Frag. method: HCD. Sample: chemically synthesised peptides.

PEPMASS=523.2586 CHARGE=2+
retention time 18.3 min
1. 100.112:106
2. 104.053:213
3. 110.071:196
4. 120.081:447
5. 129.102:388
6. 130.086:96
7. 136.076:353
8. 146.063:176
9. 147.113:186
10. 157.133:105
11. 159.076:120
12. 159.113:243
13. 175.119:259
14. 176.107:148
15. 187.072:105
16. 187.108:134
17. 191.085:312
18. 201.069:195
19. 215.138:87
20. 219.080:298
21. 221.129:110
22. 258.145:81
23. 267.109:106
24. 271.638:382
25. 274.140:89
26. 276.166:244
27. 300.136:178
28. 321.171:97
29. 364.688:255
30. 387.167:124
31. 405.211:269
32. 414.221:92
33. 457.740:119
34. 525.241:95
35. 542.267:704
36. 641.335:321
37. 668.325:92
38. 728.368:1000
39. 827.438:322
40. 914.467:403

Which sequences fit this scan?
1. MSVSVHETR	99%

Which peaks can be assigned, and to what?
y6+ at 728.368, y4+ at 542.267, y8+ at 914.467, y4++ at 271.638, y7+ at 827.438, y5+ at 641.335, a2+ at 191.085, b2+ at 219.080, y3+ at 405.211, y1+ at 175.119, y6++ at 364.688, y2+ at 276.166, SV-CO internal at 159.113, immonium M at 104.053, immonium H at 110.071, b2-H2O+ at 201.069, b3-H2O+ at 300.136, SV internal at 187.108, b4-H2O+ at 387.167, y8++ at 457.740, HE internal at 267.109, y5++ at 321.171, y4-NH3+ at 525.241, y7++ at 414.221, SVS internal at 274.140

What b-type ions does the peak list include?
b2.

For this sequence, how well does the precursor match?
m/z calculated: 523.2584. Resulting error: +0.4 ppm.

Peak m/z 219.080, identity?
m/z 219.080 is identified as b2+, representing the first 2 residues (MS), charge 1+.